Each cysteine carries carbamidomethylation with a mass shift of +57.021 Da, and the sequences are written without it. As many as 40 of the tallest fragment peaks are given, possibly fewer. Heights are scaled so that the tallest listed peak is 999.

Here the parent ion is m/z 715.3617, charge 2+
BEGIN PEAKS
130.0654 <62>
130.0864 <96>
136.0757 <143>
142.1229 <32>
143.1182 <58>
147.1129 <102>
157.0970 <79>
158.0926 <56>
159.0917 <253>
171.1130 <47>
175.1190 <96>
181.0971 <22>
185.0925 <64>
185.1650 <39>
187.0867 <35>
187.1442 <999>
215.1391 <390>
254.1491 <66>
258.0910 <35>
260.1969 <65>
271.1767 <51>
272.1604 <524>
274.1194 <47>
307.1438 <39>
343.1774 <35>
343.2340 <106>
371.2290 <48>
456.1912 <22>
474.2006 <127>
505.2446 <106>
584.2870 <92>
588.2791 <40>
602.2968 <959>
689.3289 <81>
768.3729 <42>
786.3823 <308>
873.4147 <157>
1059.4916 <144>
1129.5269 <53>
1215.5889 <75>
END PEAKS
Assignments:
* 147.11 = y1
* 307.14 = y2
* 505.24 = y4
* 602.30 = y5
* 689.33 = y6
* 786.38 = y7
* 873.41 = y8
* 1059.49 = y9
* 1215.59 = y11
* 215.14 = b2
* 272.16 = b3
* 371.23 = b4
* 130.09 = y1-17
* 584.29 = y5-18
* 768.37 = y7-18
* 254.15 = b3-18
* 187.14 = a2
* 343.23 = a4
* 143.12 = internal IG-28
* 157.10 = internal GV
* 171.11 = internal IG
* 185.09 = internal SP
* 274.12 = internal WS
* 343.18 = internal GVW
* 456.19 = internal PPTC
* 159.09 = imm W
Peptide candidates:
- TIGVWSPSPPTCK (confidence 99%)
Modifications: only the fixed ones
Formula: C64H100N16O19S
Calculated mass: 1428.7071 Da
Intensity explained: 85%
Protein match: Complement component 4 binding protein alpha (C4BPA, A0A3Q2HVB6)
Protein positions: 341-353
Species: Equus caballus
Neutral mass: 1428.709 Da
Residues the ladder does not order: T1-I2, P10-T11

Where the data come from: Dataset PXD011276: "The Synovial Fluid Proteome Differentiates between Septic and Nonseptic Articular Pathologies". Sample source (organism): Equus caballus. Sample details: material: synovial fluid; health: osteochondrosis; extract: ProteoMiner low-abundance protein enrichment, on-bead tryptic digest. Peptides were produced with trypsin as the protease. Mass spectrometer: Q Exactive.